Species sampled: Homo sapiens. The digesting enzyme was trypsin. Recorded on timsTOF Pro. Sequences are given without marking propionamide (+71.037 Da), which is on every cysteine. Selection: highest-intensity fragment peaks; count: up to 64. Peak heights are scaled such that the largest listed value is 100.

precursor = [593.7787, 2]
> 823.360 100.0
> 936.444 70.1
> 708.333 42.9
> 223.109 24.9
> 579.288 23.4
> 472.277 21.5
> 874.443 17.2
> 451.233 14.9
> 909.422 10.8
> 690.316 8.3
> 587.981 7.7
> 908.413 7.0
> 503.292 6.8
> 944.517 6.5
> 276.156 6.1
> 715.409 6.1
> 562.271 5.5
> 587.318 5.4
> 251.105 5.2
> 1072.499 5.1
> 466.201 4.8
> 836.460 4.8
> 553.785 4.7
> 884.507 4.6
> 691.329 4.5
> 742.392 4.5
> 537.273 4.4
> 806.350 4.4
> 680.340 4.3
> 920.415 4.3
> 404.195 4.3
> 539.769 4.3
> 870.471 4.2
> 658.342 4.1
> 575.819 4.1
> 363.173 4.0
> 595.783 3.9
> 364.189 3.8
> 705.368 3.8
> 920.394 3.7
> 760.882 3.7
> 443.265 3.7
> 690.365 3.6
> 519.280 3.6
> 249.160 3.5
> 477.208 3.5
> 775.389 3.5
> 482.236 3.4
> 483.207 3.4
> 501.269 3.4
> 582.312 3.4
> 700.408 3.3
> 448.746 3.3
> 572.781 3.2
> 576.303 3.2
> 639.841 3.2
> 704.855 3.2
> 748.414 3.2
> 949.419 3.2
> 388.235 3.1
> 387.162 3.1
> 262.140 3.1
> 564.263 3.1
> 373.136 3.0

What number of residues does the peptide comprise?
Number of residues: 9.

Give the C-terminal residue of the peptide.
Arginine, written R.

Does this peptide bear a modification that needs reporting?
No reportable modification.

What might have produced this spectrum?
SYIDEQFER
How sure: high, 99%

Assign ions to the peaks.
451.233: y3
579.288: y4
708.333: y5
823.360: y6
936.444: y7
251.105: b2
364.189: b3
562.271: y4-NH3
690.316: y5-H2O
223.109: a2
373.136: internal DEQ

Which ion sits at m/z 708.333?
m/z 708.333 represents y5, namely the last 5 residues (EQFER), charge 1+.